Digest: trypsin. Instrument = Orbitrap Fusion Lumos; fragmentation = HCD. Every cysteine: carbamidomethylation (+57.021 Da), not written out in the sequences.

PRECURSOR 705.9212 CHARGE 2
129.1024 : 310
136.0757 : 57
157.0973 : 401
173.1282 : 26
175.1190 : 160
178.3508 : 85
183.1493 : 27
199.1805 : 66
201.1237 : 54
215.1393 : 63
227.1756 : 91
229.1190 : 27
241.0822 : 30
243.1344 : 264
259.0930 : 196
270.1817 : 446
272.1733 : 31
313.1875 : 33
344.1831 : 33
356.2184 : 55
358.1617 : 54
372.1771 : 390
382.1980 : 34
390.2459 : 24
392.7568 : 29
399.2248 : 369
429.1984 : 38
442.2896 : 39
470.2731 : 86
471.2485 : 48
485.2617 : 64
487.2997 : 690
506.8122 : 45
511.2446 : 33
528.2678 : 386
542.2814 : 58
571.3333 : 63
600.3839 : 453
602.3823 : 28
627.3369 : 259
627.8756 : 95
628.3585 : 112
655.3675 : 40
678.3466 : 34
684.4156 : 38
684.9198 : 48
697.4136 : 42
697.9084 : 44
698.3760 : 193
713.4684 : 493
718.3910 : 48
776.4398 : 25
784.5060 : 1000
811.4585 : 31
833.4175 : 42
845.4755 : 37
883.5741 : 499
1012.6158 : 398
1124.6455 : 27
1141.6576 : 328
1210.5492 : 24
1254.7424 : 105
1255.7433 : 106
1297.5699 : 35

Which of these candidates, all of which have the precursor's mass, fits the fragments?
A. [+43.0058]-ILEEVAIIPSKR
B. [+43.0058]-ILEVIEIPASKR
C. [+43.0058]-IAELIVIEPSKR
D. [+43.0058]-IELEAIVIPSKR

Best fit: A

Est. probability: 90%
Ion assignments: 129.1024 -> a1, 157.0973 -> b1, 175.1190 -> y1, 199.1805 -> int. II-CO, 201.1237 -> int. EV-CO, 215.1393 -> int. LE-CO, 227.1756 -> int. II, 229.1190 -> int. EV, 241.0822 -> int. EE-H2O, 243.1344 -> int. LE, 259.0930 -> int. EE, 270.1817 -> b2, 313.1875 -> int. PSK, 358.1617 -> int. EEV, 372.1771 -> int. LEE, 390.2459 -> y3, 392.7568 -> y7(2+), 399.2248 -> b3, 429.1984 -> int. EEVA, 442.2896 -> y8(2+), 470.2731 -> y4-NH3, 471.2485 -> int. LEEV, 487.2997 -> y4, 506.8122 -> y9(2+), 528.2678 -> b4, 571.3333 -> y10(2+), 600.3839 -> y5, 627.3369 -> b5, 627.8756 -> y11(2+), 697.4136 -> prec-NH3(2+), 698.3760 -> b6, 713.4684 -> y6, 784.5060 -> y7, 811.4585 -> b7, 883.5741 -> y8, 1012.6158 -> y9, 1141.6576 -> y10, 1254.7424 -> y11, 1255.7433 -> y11 13C